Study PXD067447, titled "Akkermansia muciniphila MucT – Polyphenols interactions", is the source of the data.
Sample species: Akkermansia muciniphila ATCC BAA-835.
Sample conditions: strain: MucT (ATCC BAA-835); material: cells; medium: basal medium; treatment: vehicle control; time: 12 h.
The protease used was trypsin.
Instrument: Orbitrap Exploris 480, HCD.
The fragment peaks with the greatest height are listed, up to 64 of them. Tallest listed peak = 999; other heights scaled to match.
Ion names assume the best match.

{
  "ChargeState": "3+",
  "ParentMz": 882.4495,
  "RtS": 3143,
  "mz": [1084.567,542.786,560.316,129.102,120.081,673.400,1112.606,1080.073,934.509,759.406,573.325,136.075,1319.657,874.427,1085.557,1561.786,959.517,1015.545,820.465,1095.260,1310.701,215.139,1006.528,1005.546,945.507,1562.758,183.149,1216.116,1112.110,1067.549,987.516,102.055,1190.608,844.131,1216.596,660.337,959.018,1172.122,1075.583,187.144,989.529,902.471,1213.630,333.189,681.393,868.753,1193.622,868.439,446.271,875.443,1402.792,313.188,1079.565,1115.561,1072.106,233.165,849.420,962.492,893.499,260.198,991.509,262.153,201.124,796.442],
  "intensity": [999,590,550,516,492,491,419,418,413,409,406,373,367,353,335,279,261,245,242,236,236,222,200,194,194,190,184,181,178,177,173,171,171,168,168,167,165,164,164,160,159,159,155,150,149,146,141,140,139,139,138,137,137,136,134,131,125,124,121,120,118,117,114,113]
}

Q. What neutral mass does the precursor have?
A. Using (m/z − 1.00728) × 3, the mass is 2644.327 Da.

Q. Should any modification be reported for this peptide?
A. The answer is no.

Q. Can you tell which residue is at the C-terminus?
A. It is lysine (K).

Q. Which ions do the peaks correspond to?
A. {"y2": 260.198, "y5": 573.325, "y6": 759.406, "y7": 874.427, "y8": 987.516, "y9": 1084.567, "y9 2+": 542.786, "y10": 1213.630, "y20 2+": 1216.116, "b2": 215.139, "b7": 849.420, "b8": 962.492, "b9": 1075.583, "b10": 1190.608, "b11": 1319.657, "b11 2+": 660.337, "b13": 1561.786, "b18 2+": 1085.557, "y1-H2O": 129.102, "y9-NH3": 1067.549, "a2": 187.144, "a8": 934.509, "immonium E": 102.055, "immonium Y": 136.075}

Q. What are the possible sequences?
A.
- ITDYAERLIDELEPLDWPESIK 99%

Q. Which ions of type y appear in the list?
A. y2, y5, y6, y7, y8, y9, y10 and y20.